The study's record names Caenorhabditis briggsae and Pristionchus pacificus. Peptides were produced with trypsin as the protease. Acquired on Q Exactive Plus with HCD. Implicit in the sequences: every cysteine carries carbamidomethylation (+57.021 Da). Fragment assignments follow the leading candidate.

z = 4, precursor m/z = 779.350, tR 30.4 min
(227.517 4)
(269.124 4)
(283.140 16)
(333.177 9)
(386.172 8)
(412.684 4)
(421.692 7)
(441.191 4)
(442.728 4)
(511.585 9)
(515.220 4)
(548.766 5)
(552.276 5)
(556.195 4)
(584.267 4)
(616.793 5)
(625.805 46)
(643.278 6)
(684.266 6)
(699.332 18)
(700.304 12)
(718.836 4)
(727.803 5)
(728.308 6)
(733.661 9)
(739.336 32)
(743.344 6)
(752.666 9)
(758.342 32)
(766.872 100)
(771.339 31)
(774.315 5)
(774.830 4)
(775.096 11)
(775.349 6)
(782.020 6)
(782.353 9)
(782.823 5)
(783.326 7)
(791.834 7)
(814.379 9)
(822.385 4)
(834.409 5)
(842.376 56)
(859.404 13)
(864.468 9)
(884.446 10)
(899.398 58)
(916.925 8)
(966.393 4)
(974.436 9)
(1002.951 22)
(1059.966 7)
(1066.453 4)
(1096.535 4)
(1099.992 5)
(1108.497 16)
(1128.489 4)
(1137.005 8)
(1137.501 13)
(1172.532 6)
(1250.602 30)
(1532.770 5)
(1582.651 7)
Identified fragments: internal-GPN (269.124); internal-GQP (283.140); y3 (333.177); b4 (386.172); b9-H2O^2+ (412.684); b9^2+ (421.692); b10-H2O^2+ (441.191); y9^2+ (442.728); y16^3+ (511.585); b5 (515.220); y11^2+ (548.766); internal-PGPDGK (552.276); b13^2+ (584.267); y13-H2O^2+ (616.793); y13^2+ (625.805); b6 (643.278); y7 (699.332); b7 (700.304); b16^2+ (727.803); b16^2+ isotope (728.308); y23^3+ (739.336); a8 (743.344); y24^3+ (758.342); y16^2+ (766.872); b8 (771.339); prec-NH3^4+ (775.096); prec-NH3^4+ isotope (775.349); y25^3+ (782.020); y25^3+ isotope (782.353); b17-H2O^2+ (782.823); b17-NH3^2+ (783.326); b17^2+ (791.834); a9 (814.379); y17-NH3^2+ (822.385); b9 (842.376); y18^2+ (859.404); y9 (884.446); b10 (899.398); y19^2+ (916.925); y20^2+ (974.436); y21^2+ (1002.951); y22^2+ (1059.966); y11 (1096.535); y23-NH3^2+ (1099.992); y23^2+ (1108.497); y24-NH3^2+ (1128.489); y24^2+ (1137.005); y24^2+ isotope (1137.501); y25^2+ (1172.532); y13 (1250.602); b17 (1582.651)
Best hit: GDRGEQGAAGPNGDDGQPGQPGPDGKPGPDGEK
Estimated confidence: very strong
Close rivals: -
Modified residues: none
Molecular formula: C125H192N42O52
Share of listed intensity explained: 91%
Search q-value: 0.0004
Species: Pristionchus pacificus
Stretches of unproven order: G1-G4, P18-Q20, P21-G22, P23-D24, G25-K26, P27-D30, G31-K33